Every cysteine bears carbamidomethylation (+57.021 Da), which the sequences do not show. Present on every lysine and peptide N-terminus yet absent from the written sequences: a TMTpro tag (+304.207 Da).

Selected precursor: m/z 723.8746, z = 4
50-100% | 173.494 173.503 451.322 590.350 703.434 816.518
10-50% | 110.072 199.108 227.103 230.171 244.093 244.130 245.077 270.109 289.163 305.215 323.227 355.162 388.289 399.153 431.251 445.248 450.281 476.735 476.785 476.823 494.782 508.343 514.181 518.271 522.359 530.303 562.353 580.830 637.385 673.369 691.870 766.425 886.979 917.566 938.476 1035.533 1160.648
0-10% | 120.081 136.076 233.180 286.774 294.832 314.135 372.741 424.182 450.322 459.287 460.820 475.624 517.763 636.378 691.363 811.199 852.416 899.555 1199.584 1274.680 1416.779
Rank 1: EGVILTNENAASPEQPGDEDAK - confident
PTMs: only the fixed ones
Formula: C110[13C]14H200N28[15N]4O46
Calculated mass: 2891.4646 Da
Matched intensity: 54%
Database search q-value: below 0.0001
Protein match: RNA cytosine C(5)-methyltransferase NSUN2 (Nsun2, Q1HFZ0)
Position in protein: 712-733
Species: Mus musculus
Measured neutral mass: 2891.469 Da
Stretches of unproven order: E1-V3, N7-E8, N9-A11, S12-Q15, G17-D18
Peak identities: 451.322: y1; 703.434: b4; 590.350: b3; 816.518: b5; 1035.533: y7; 522.359: y2; 355.162: internal PEQ; 518.271: y7++; 637.385: y3; 227.103: internal PE; 270.109: internal PGD; 199.108: internal PE-CO; 766.425: y4; 399.153: internal PGDE; 305.215: tag ion; 562.353: a3; 514.181: internal PGDED; 938.476: y6; 244.093: internal NE; 1160.648: b8; 245.077: internal DE; 917.566: b6; 899.555: b6-H2O; 1416.779: b11; 314.135: internal SPE

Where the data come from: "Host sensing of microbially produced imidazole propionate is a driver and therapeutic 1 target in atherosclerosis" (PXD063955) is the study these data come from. The biological material was derived from Mus musculus. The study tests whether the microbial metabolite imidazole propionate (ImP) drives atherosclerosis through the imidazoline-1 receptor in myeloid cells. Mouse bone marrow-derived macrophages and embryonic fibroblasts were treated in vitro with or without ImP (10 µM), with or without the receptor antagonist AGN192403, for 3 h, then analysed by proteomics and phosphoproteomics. Peptides were produced with trypsin as the protease. Instrument: Orbitrap Fusion, HCD.